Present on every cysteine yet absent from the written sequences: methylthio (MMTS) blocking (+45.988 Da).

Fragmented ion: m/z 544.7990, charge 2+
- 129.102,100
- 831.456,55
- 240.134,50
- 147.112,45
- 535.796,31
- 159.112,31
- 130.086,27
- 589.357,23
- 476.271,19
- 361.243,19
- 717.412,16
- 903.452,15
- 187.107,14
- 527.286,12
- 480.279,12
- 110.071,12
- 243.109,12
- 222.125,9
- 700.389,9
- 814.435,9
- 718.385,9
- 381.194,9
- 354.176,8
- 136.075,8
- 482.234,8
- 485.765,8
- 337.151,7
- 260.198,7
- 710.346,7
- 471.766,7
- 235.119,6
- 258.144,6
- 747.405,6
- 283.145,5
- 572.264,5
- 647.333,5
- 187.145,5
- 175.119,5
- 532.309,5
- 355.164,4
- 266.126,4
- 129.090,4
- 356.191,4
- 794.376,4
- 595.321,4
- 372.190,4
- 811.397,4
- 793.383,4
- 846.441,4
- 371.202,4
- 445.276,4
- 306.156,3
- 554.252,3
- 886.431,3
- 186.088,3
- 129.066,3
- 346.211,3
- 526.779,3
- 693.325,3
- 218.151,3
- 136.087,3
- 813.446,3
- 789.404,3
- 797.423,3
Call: EKNQIDTIK
ID confidence: firm
Modifications: none | Theoretical neutral mass: 1087.5873 Da | Precursor error: -3.6 ppm | Cleavages seen: 8 of 8 | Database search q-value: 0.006 | Protein: LINE-1 retrotransposable element ORF2 protein (O00370) | Measured neutral mass: 1087.583 Da | Order not fixed by the main ion series: none
Peak assignments:
147.11,y1
260.20,y2
361.24,y3
476.27,y4
589.36,y5
717.41,y6
831.46,y7
480.28,y8^2
258.14,b2
372.19,b3
129.10,y1-H2O
130.09,y1-NH3
700.39,y6-NH3
813.45,y7-H2O
814.44,y7-NH3
471.77,y8-NH3^2
240.13,b2-H2O
354.18,b3-H2O
355.16,b3-NH3
482.23,b4-H2O
595.32,b5-H2O
710.35,b6-H2O
811.40,b7-H2O
535.80,precursor-H2O^2
243.11,int. NQ
356.19,int. NQI
371.20,int. KNQ

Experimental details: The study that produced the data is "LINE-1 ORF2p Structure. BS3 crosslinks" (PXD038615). Sample species: Homo sapiens. Purified recombinant human LINE-1 ORF2p was cross-linked with the reagent BS3 to obtain distance restraints for structural modelling. Full-length ORF2p was cross-linked at different BS3 amounts or times. Sample details: material: purified full-length ORF2p protein; treatment: BS3 cross-linker. The peptides result from digestion with trypsin. Acquisition: HCD on Orbitrap Exploris 480.